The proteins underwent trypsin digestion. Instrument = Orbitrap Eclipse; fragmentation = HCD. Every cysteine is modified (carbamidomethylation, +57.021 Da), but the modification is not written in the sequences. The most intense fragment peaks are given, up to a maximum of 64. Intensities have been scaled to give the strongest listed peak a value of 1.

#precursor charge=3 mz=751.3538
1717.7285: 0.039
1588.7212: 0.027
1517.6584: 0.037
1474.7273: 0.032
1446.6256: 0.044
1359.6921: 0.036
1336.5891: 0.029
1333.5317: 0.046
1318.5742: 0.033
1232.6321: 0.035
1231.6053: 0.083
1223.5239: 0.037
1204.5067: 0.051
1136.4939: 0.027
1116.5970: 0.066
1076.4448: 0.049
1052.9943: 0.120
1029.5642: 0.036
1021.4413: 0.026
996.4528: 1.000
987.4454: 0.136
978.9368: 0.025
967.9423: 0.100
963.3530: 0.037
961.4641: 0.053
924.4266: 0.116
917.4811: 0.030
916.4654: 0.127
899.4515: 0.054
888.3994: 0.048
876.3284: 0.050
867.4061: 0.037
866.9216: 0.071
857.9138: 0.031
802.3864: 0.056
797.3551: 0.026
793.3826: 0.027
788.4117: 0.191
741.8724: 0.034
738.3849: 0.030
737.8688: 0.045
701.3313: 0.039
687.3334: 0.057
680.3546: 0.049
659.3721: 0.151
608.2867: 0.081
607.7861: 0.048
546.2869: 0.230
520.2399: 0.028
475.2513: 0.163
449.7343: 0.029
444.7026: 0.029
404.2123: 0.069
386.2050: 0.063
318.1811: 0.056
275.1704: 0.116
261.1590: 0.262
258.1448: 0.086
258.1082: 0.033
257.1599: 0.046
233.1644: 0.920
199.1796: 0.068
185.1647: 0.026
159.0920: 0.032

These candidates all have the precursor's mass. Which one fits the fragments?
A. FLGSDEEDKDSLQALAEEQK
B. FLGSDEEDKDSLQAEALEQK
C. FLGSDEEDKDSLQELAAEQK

The answer is FLGSDEEDKDSLQELAAEQK, option C.

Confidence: 99%
Identified fragments:
a2: 233.1644
y2-18: 257.1599
internal QE: 258.1082
y2-17: 258.1448
b2: 261.1590
y2: 275.1704
b3: 318.1811
y3-18: 386.2050
y3: 404.2123
y8-18^2+: 449.7343
y4: 475.2513
b5: 520.2399
y5: 546.2869
y6: 659.3721
y12^2+: 680.3546
y13^2+: 737.8688
y7: 788.4117
y14-18^2+: 793.3826
b14^2+: 797.3551
y14^2+: 802.3864
y15-18^2+: 857.9138
y15^2+: 866.9216
y8-17: 899.4515
y8: 916.4654
y16^2+: 924.4266
y17^2+: 967.9423
y18-18^2+: 987.4454
y18^2+: 996.4528
b9: 1021.4413
y9: 1029.5642
y19^2+: 1052.9943
y10: 1116.5970
b11: 1223.5239
y11: 1231.6053
b12-18: 1318.5742
b12: 1336.5891
y12: 1359.6921
b13-18: 1446.6256
y13: 1474.7273